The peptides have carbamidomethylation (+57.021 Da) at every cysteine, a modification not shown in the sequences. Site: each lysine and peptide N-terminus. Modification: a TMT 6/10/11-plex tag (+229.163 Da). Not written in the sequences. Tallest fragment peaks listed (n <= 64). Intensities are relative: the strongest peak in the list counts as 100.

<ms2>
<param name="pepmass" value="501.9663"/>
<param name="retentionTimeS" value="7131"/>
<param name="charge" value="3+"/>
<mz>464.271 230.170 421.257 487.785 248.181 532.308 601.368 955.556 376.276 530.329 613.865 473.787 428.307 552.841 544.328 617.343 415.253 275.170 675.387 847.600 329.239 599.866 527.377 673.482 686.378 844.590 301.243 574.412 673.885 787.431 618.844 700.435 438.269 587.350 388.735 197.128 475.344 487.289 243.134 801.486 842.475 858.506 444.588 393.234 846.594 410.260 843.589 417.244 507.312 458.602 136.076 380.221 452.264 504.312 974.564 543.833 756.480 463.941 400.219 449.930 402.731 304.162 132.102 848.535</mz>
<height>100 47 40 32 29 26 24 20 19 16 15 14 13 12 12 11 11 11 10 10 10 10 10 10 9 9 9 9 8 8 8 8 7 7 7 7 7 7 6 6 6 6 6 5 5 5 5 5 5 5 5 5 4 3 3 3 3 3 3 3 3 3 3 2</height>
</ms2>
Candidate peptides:
#1 YRPGTVALREI | very strong
Formula: C65[13C]4H115N18[15N]O18 | Calculated mass: 1502.8772 Da | Precursor error: -0.1 ppm | Intensity explained: 38% | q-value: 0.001
What each peak is: tag ion 230.170, b7^2+ 487.785, b2-NH3 532.308, y5 601.368, y9 955.556, y4 530.329, b9-NH3^2+ 613.865, b8^2+ 544.328, b2^2+ 275.170, b4-NH3 686.378, b5-NH3 787.431, y6 700.435, y2-H2O 243.134, y7 801.486, y8 858.506, b1 393.234, y3 417.244, immonium Y 136.076, b6^2+ 452.264, b7 974.564, y3-NH3 400.219, b5^2+ 402.731, y1 132.102

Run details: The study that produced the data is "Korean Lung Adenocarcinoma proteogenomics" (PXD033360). Species sampled: Homo sapiens. Sample conditions: material: lung tissue; clinical group: never-smoker lung adenocarcinoma without EGFR or ALK alteration; extract: tryptic peptides, high-pH reversed-phase fraction, global proteome; fraction: 1. Protein digestion was performed with trypsin. Spectra from Q Exactive, fragmentation method HCD.